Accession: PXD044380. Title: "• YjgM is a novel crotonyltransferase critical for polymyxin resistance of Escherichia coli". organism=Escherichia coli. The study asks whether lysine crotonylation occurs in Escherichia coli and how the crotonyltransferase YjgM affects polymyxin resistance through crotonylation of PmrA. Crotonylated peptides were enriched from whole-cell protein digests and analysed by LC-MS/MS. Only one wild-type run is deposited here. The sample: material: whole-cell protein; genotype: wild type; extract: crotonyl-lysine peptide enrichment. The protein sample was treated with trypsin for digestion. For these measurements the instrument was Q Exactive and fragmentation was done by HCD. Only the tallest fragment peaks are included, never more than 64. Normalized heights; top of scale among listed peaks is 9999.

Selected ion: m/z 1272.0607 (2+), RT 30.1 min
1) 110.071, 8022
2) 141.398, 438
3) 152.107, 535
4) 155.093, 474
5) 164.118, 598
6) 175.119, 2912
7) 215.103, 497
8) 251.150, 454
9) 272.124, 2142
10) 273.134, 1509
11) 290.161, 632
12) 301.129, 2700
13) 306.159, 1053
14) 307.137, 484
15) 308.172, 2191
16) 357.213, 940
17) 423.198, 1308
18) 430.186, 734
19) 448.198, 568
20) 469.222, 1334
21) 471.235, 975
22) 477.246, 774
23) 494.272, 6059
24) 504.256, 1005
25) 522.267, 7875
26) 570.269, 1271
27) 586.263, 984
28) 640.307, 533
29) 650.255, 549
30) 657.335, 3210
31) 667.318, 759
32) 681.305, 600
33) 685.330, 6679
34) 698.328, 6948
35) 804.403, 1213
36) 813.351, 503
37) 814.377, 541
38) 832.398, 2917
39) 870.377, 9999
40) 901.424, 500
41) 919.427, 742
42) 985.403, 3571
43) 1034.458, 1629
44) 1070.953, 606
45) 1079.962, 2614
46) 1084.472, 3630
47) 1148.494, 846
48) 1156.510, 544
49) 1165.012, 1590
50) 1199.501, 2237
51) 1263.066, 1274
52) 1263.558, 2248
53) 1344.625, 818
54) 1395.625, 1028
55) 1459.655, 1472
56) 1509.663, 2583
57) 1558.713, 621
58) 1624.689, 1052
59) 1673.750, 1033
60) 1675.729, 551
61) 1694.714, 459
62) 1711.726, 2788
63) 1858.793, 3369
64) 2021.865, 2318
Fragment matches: 175.119 -> y1, 306.159 -> y2, 469.222 -> y3, 570.269 -> y4, 698.328 -> y5, 813.351 -> y6, 870.377 -> y7, 985.403 -> y8, 1084.472 -> y9, 1199.501 -> y10, 1395.625 -> y11, 1509.663 -> y12, 1624.689 -> y13, 1711.726 -> y14, 1858.793 -> y15, 2021.865 -> y16, 1079.962 -> y17^2+, 1165.012 -> y19^2+, 215.103 -> b2, 272.124 -> b3, 522.267 -> b5, 685.330 -> b6, 832.398 -> b7, 919.427 -> b8, 1034.458 -> b9, 1148.494 -> b10, 1344.625 -> b11, 1459.655 -> b12, 1558.713 -> b13, 1673.750 -> b14, 681.305 -> y5-NH3, 1070.953 -> y17-H2O^2+, 1156.510 -> y19-NH3^2+, 504.256 -> b5-H2O, 667.318 -> b6-H2O, 901.424 -> b8-H2O, 494.272 -> a5, 657.335 -> a6, 804.403 -> a7, 1263.066 -> parent-H2O^2+, 1263.558 -> parent-NH3^2+, 251.150 -> LH internal, 273.134 -> HY-CO internal, 301.129 -> HY internal, 308.172 -> GLH internal, 423.198 -> DGLH internal, 448.198 -> HYF internal, 471.235 -> GLHY internal, 110.071 -> immonium H
First choice: VDGLHYFSDNK(+68.03)DVDGDQTYMR, probability 99%
Modifications: crotonylation on K11 | Elemental formula: C110H159N29O39S | Precursor mass error: -0.1 ppm | Backbone bonds with an ion: 19 of 20 | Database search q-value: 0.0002 | Protein match: Outer membrane porin C (ompC, P06996) | Organism: Escherichia coli